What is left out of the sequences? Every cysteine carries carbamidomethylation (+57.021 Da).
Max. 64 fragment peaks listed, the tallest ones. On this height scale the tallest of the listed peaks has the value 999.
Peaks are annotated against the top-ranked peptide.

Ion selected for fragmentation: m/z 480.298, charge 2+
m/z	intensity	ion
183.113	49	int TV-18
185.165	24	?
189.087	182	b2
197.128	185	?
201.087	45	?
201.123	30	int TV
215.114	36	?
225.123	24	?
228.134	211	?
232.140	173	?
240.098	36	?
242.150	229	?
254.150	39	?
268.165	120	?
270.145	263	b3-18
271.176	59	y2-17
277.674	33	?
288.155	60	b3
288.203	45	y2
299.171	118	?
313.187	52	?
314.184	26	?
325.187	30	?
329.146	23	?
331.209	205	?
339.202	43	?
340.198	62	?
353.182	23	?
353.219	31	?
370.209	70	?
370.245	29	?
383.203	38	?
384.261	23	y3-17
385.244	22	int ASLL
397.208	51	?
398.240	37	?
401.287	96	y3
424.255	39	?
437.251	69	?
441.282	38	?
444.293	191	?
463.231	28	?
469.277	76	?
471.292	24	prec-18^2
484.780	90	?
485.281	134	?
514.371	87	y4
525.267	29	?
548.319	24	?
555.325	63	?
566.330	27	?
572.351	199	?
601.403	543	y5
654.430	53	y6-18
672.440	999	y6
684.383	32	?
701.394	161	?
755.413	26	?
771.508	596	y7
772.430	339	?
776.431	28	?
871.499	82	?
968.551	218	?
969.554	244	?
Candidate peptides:
- STVASLLLR - 0.99
Modified residues: none | Chemical formula: C42H78N12O13 | Intensity explained: 43% | Precursor neutral mass: 958.581 Da | Order not fixed by the main ion series: S1-T2, L8-R9

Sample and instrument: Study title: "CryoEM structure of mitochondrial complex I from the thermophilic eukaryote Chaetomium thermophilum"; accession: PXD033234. Sampled organism(s): Thermochaetoides thermophila. Recorded for this sample: material: purified mitochondrial complex I. Cleaved with trypsin. MS/MS on Orbitrap Fusion Lumos, fragmentation by HCD.